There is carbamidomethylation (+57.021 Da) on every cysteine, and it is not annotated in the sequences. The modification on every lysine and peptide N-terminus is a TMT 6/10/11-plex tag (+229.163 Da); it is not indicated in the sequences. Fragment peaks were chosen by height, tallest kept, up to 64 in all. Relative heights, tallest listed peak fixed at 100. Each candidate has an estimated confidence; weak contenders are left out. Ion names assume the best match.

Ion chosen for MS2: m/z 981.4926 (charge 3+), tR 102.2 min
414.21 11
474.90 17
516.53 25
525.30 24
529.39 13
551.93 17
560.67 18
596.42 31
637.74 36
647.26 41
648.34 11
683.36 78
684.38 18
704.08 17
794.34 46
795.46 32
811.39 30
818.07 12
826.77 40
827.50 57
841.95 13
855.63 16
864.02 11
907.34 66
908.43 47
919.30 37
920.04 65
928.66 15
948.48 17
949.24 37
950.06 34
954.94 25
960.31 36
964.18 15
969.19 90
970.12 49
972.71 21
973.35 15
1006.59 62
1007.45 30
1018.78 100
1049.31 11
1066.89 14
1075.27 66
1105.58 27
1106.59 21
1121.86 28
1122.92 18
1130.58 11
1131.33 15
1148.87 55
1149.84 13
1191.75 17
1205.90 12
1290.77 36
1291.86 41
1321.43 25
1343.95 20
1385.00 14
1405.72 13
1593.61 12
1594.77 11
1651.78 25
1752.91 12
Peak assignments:
y5 647.26
y6 +F 794.34
y7 +L 907.34
y8 +V 1006.59
y9 +V 1105.58
y11 +GQ 1290.77
y12 +D 1405.72
y14 +GM 1593.61
y21++ 1130.58
y25++ 1321.43
b2 +AL 414.21
b5 +GPD 683.36
b6 +Q 811.39
b7 +H 948.48
b7++ 474.90
b8++ +T 525.30
b9++ +A 560.67
b10++ +A 596.42
b13++ +TGG 704.08
b15++ +MD 826.77
b16++ +G 855.63
b17++ +Q 919.30
b18++ +V 969.19
b19++ +V 1018.78
b20++ +L 1075.27
b21++ +F 1148.87
b22++ +N 1205.90
b25++ +TEQ 1385.00
b15-H2O++ 818.07
y5 isotope 648.34
b5 isotope 684.38
y7 isotope 908.43
y8 isotope 1007.45
y9 isotope 1106.59
y14 isotope 1594.77
Proposed sequence: ALGPDQHTAATGGMDGQVVLFNTEQR - confident
Calculated monoisotopic mass: 2941.4555 Da; Bonds covered: 20 of 25; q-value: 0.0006; Protein: Pre-mRNA-processing factor 19 (PAPYR_1961, A0ABQ8UQH0); Protein positions: 180-205; Taxon: Paratrimastix pyriformis; Observed mass: 2941.456 Da; Order taken from the database: G3-D5, T11-G12, T23-Q25

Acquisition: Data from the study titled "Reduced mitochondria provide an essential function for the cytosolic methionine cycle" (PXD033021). The sample derives from Paratrimastix pyriformis. Recorded for this sample: material: cells; tmt channels: differential centrifugation subcellular fractions (LOPIT). The digesting enzyme was trypsin. Instrument: Orbitrap Fusion (fragmentation by CID). MS2 resolution: low (0.5 m/z tolerance).